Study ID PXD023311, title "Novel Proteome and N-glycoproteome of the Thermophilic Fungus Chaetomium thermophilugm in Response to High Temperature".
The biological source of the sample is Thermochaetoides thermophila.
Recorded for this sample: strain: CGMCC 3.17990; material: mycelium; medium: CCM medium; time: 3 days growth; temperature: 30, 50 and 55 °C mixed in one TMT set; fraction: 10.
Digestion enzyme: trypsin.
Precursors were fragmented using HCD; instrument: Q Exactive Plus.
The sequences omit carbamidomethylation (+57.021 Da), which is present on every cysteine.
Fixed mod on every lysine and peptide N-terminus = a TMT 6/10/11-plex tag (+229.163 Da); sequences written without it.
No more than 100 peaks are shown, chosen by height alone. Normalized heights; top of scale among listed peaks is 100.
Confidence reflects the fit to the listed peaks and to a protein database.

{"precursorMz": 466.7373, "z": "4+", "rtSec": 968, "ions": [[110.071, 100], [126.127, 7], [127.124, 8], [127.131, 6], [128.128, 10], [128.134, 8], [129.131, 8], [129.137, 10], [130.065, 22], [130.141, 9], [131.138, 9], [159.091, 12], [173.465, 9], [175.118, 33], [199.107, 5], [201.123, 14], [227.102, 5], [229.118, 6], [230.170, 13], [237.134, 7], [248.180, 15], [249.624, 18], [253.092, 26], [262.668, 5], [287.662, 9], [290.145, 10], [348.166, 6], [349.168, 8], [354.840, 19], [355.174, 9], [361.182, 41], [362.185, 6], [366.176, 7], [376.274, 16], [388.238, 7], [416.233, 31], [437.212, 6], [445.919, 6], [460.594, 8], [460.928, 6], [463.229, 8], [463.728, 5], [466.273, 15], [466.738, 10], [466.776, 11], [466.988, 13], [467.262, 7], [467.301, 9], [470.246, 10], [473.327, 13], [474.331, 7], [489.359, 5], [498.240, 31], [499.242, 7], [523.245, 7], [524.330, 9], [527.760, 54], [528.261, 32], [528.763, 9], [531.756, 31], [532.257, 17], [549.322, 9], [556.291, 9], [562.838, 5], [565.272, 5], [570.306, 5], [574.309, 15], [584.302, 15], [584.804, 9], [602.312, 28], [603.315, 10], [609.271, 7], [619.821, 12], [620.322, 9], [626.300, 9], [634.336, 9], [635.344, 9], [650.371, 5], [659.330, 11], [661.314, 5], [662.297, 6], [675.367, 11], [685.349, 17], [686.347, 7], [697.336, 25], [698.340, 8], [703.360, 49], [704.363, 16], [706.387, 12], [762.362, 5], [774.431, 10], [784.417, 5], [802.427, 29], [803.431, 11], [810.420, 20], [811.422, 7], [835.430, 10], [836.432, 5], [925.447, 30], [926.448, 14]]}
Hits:
- GEWTVHDIAQHADR, 0.99
Modifications: only the fixed ones | Calculated mass: 1862.9226 Da | Mass error: -1.4 ppm | Explained intensity: 77% | Bonds covered: 12 of 13 | Organism: Chaetomium thermophilum | Precursor neutral mass: 1862.920 Da | Residues the ladder does not order: G1-E2
Peaks accounted for: Imm-H 110.07; reporter 126.13; reporter 127.12; reporter 127.13; reporter 128.13; reporter 128.13; reporter 129.13; reporter 129.14; reporter 130.14; reporter 131.14; Imm-W 159.09; y1+ 175.12; internal-TV 201.12; internal-DI 229.12; cleaved tag 230.17; internal-VH 237.13; y4++ 249.62; internal-HD 253.09; y2+ 290.15; y6++ 349.17; y9+++ 354.84; y9+++ M+1 355.17; y3+ 361.18; y3+ M+1 362.19; internal-HDI 366.18; a2+ 388.24; b2+ 416.23; internal-HDIA 437.21; y8++ 463.23; y8++ M+1 463.73; precursor++++ 466.74; precursor++++ M+1 466.99; b6++ 470.25; y4+ 498.24; y4+ M+1 499.24; y9-NH3++ 523.25; b7++ 527.76; b7++ M+1 528.26; b7++ M+2 528.76; y9++ 531.76; y9++ M+1 532.26; b8++ 584.30; b8++ M+1 584.80; b3+ 602.31; b3+ M+1 603.32; y5-NH3+ 609.27; b9++ 619.82; b9++ M+1 620.32; y5+ 626.30; a4+ 675.37; b4-H2O+ 685.35; b4-H2O+ M+1 686.35; y6+ 697.34; y6+ M+1 698.34; b4+ 703.36; b4+ M+1 704.36; a5+ 774.43; b5-H2O+ 784.42; b5+ 802.43; b5+ M+1 803.43; y7+ 810.42; y7+ M+1 811.42; y8+ 925.45; y8+ M+1 926.45